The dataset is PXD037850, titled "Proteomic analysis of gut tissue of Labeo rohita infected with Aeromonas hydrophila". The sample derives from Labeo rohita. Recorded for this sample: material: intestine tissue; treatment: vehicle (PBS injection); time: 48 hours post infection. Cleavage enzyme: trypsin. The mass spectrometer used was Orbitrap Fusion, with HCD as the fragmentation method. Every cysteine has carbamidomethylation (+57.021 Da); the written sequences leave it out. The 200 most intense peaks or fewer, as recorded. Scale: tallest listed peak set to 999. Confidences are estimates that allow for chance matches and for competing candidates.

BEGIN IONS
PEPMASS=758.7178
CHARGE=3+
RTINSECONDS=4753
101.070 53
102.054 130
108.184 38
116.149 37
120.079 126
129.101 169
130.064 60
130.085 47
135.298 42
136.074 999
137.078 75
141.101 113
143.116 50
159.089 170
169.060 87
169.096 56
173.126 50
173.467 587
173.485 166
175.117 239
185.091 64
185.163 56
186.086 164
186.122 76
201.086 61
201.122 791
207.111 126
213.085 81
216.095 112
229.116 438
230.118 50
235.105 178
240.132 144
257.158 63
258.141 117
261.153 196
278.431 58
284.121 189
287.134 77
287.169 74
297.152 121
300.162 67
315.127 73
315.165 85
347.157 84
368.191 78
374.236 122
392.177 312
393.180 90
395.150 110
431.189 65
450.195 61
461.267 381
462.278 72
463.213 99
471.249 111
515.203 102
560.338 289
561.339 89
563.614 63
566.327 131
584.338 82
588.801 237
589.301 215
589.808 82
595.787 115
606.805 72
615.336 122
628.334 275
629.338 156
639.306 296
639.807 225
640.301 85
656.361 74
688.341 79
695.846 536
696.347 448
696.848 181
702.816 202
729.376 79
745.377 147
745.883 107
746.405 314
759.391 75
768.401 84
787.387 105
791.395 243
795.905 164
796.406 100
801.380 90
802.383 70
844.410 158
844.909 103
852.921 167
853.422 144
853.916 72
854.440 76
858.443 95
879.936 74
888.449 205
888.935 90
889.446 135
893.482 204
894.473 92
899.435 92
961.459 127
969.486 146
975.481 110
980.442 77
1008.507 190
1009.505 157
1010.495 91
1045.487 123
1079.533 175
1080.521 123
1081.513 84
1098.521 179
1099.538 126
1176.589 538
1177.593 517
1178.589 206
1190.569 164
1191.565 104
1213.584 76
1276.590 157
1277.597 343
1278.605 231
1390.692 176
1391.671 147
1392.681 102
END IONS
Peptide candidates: {"EKNVIAEGQEPADFWVSLGGK": 0.99}
Molecular formula: C102H156N26O33 | Mass error: -0.5 ppm | Order not shown by the fragments: E1-K2, N3-V4, A6-Q9, G19-K21
What each peak is:
- y3+, 261.153
- y4+, 374.236
- y5+, 461.267
- y6+, 560.338
- y7+, 746.405
- y8+, 893.482
- y9+, 1008.507
- y10+, 1079.533
- y11+, 1176.589
- y11++, 588.801
- b2+, 258.141
- b4+, 471.249
- b5+, 584.338
- b9+, 969.486
- b10+, 1098.521
- y1-H2O+, 129.101
- y1-NH3+, 130.085
- y2-H2O+, 186.122
- y7-NH3+, 729.376
- y15-H2O++, 801.380
- b2-H2O+, 240.132
- b5-H2O+, 566.327
- b10-H2O+, 1080.521
- a1+, 102.054
- internal-PAD, 284.121
- internal-EGQ, 315.127
- internal-SLGG, 315.165
- internal-PADF, 431.189
- immonium Q, 101.070
- immonium F, 120.079
- immonium W, 159.089
- y6+ iso1, 561.339
- y11++ iso1, 589.301
- y11++ iso2, 589.808
- y9+ iso1, 1009.505
- y11+ iso1, 1177.593
- y11+ iso2, 1178.589